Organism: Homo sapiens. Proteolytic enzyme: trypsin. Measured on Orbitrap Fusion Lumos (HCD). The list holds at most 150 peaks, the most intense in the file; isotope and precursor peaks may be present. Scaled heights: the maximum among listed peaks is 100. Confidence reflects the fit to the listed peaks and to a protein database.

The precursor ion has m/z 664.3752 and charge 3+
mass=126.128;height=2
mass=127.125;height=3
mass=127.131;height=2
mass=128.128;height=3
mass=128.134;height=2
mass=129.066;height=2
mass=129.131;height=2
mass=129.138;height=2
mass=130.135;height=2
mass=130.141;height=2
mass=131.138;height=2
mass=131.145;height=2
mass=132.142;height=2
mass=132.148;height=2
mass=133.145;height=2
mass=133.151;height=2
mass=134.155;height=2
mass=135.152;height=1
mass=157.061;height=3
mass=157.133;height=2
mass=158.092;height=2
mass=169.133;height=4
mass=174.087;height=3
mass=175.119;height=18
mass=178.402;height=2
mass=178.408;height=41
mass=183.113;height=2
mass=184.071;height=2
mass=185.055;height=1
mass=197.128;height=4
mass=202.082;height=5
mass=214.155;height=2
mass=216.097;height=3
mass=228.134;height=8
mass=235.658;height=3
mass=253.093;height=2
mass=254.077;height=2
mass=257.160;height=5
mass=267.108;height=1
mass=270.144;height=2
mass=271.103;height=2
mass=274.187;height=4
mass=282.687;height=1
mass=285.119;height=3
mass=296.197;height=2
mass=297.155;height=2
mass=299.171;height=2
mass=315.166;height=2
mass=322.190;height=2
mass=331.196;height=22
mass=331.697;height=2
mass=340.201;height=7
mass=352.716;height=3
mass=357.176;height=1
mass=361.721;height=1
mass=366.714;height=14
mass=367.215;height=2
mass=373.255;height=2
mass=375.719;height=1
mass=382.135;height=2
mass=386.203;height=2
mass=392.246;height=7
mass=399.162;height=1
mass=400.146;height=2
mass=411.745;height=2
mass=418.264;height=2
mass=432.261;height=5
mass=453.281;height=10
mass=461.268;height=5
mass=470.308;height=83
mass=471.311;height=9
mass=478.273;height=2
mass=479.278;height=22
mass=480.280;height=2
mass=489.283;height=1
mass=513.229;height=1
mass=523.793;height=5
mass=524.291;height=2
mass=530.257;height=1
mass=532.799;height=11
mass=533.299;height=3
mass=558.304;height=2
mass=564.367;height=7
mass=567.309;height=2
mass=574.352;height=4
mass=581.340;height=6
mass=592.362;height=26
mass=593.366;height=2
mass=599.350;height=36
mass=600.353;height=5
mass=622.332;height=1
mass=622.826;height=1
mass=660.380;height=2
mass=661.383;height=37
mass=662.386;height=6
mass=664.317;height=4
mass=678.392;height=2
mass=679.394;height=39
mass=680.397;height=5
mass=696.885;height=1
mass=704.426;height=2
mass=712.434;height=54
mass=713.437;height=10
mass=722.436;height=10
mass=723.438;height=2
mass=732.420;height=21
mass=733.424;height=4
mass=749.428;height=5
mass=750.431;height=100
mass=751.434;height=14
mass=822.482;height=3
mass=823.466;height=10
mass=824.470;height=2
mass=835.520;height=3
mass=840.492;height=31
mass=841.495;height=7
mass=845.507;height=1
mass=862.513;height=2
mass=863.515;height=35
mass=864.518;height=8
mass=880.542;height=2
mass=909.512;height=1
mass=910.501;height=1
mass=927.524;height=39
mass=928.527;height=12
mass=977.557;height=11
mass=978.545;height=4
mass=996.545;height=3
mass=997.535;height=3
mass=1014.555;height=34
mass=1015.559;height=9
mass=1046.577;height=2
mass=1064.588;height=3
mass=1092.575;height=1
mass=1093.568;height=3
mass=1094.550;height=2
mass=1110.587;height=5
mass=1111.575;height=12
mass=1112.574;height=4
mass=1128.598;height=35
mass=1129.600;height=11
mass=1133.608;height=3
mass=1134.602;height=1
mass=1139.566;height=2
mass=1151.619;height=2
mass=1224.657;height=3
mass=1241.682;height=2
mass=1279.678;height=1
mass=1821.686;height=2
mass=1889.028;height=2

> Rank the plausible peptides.
1) [TMTpro]-SSISALNSSQLEPVVR, probability 99%

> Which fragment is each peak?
{"175.12": "y1", "274.19": "y2", "373.26": "y3", "470.31": "y4", "235.66": "y4++", "599.35": "y5", "712.43": "y6", "840.49": "y7", "927.52": "y8", "1014.56": "y9", "1128.60": "y10", "1241.68": "y11", "392.25": "b1", "479.28": "b2", "592.36": "b3", "679.39": "b4", "750.43": "b5", "863.52": "b6", "977.56": "b7", "1064.59": "b8", "1151.62": "b9", "1279.68": "b10", "158.09": "y1-NH3", "257.16": "y2-NH3", "453.28": "y4-NH3", "581.34": "y5-H2O", "822.48": "y7-H2O", "823.47": "y7-NH3", "411.75": "y7-H2O++", "909.51": "y8-H2O", "910.50": "y8-NH3", "996.55": "y9-H2O", "997.54": "y9-NH3", "1110.59": "y10-H2O", "1111.58": "y10-NH3", "1224.66": "y11-NH3", "461.27": "b2-H2O", "574.35": "b3-H2O", "661.38": "b4-H2O", "732.42": "b5-H2O", "845.51": "b6-H2O", "1046.58": "b8-H2O", "1133.61": "b9-H2O", "564.37": "a3", "722.44": "a5", "835.52": "a6", "169.13": "PV-CO internal", "174.09": "NS-CO internal", "184.07": "NS-H2O internal", "197.13": "PV internal", "202.08": "NS internal", "216.10": "SQ internal", "228.13": "LN internal", "296.20": "PVV internal", "297.16": "LNS-H2O internal", "299.17": "ALN internal", "315.17": "LNS internal", "386.20": "SALN internal", "126.13": "reporter", "127.13": "reporter", "127.13": "reporter", "128.13": "reporter", "128.13": "reporter", "129.13": "reporter", "129.14": "reporter", "130.14": "reporter", "130.14": "reporter", "131.14": "reporter", "131.15": "reporter", "132.14": "reporter", "132.15": "reporter", "133.15": "reporter", "133.15": "reporter", "134.16": "reporter", "135.15": "reporter", "471.31": "y4 13C", "480.28": "b2 13C", "593.37": "b3 13C", "600.35": "y5 13C", "662.39": "b4-H2O 13C", "680.40": "b4 13C", "713.44": "y6 13C", "723.44": "a5 13C", "733.42": "b5-H2O 13C", "751.43": "b5 13C", "824.47": "y7-NH3 13C", "841.50": "y7 13C", "864.52": "b6 13C", "928.53": "y8 13C", "1015.56": "y9 13C", "1112.57": "y10-NH3 13C", "1129.60": "y10 13C", "1134.60": "b9-H2O 13C"}

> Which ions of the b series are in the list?
b1, b2, b3, b4, b5, b6, b7, b8, b9 and b10.